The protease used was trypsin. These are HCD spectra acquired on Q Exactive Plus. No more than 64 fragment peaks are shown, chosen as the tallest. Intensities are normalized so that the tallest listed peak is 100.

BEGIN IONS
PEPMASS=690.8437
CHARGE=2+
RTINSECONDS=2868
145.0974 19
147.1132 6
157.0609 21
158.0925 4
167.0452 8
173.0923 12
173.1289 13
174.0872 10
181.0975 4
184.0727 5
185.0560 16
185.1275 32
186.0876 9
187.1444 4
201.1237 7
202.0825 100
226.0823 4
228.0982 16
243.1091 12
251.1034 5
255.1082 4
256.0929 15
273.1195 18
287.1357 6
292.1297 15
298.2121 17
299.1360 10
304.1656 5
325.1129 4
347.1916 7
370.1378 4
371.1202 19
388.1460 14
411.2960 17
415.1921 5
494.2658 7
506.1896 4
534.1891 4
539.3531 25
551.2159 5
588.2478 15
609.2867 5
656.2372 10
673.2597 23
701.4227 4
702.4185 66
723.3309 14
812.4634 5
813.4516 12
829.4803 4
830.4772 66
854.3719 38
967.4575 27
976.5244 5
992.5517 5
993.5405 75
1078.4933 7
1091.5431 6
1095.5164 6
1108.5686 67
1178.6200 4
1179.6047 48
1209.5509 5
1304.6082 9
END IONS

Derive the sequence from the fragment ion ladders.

Precursor: m/z 690.8437; charge: 2+; neutral mass: 1379.673 Da.

Start at 19.018 (water plus a proton) and follow the y series from the C-terminus:
y1 185.1275: +166.1097 = R(+10.01)
y2 298.2121: +113.0846 = L/I
y3 411.2960: +113.0839 = L/I
y4 539.3531: +128.0571 = Q
y5 702.4185: +163.0654 = Y
y6 830.4772: +128.0587 = Q
y7 993.5405: +163.0633 = Y
y8 1108.5686: +115.0281 = D
y9 1179.6047: +71.0361 = A
The last y ion falls 201.08 short of MH+, which corresponds to maybe N + S; order not shown

b ladder, starting at 1.007 for a proton, read from the N-terminus:
b2 202.0825: +201.0752 = maybe N + S; order not shown
b3 273.1195: +71.0370 = A
b4 388.1460: +115.0265 = D
b5 551.2159: +163.0699 = Y

Combined: [201.0752]ADYQYQLLR(+10.01). These steps give only the mass of each gap. L = Leu or Ile.

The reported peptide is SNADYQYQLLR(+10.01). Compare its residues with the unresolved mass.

The gap of 201.0752 is SN, calculated 201.075.
The whole peptide comes to 1379.671 Da, against 1379.673 measured.

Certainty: 0.99
Assigned peaks: internal-NA-CO (158.0925), a2 (174.0872), b2-H2O (184.0727), b2-NH3 (185.0560), y1 (185.1275), internal-NA (186.0876), b2 (202.0825), b3-H2O (255.1082), b3-NH3 (256.0929), b3 (273.1195), internal-YQ (292.1297), y2 (298.2121), b4-H2O (370.1378), b4-NH3 (371.1202), b4 (388.1460), y3 (411.2960), b5-NH3 (534.1891), y4 (539.3531), b5 (551.2159), y5 (702.4185), y6-NH3 (813.4516), y6 (830.4772), y7 (993.5405), y8-NH3 (1091.5431), y8 (1108.5686), y9 (1179.6047)